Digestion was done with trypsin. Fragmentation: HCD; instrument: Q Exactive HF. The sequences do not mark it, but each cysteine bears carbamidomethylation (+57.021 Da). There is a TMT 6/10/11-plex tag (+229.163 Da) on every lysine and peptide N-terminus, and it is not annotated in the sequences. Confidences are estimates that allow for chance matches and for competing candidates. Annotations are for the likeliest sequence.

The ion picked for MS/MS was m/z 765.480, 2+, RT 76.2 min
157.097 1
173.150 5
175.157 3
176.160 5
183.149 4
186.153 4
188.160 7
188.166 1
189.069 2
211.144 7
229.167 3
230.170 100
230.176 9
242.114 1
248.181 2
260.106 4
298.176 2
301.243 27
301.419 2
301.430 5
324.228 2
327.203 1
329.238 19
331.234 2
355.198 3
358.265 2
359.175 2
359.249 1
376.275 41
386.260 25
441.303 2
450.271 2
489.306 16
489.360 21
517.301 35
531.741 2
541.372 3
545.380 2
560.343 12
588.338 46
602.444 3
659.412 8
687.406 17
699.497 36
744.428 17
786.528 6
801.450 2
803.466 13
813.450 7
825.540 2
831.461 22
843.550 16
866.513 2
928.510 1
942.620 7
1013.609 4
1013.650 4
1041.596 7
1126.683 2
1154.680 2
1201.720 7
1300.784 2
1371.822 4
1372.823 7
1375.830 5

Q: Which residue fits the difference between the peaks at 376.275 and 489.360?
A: gap=113.085; residue=leucine or isoleucine (L/I); residue mass=113.084

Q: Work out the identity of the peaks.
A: {"157.097": "VG internal", "183.149": "PL-CO internal", "189.069": "GM internal", "211.144": "PL internal", "230.170": "tag ion", "242.114": "GSP internal", "260.106": "GMA internal", "298.176": "SPL internal", "301.243": "a1", "324.228": "PLL internal", "329.238": "b1", "355.198": "GSPL internal", "358.265": "a2", "359.175": "GMAV internal", "359.249": "y1-NH3", "376.275": "y1", "386.260": "b2", "489.306": "a3", "489.360": "y2", "517.301": "b3", "560.343": "a4", "588.338": "b4", "602.444": "y3", "659.412": "a5", "687.406": "b5", "699.497": "y4", "744.428": "b6", "786.528": "y5", "803.466": "a7", "813.450": "b7-H2O", "825.540": "y6-H2O", "831.461": "b7", "843.550": "y6", "928.510": "b8", "942.620": "y7", "1013.650": "y8", "1041.596": "b9", "1126.683": "y9-H2O", "1154.680": "b10", "1201.720": "y10"}

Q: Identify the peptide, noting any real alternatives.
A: {"VGMAVGSPLLK": "99%"}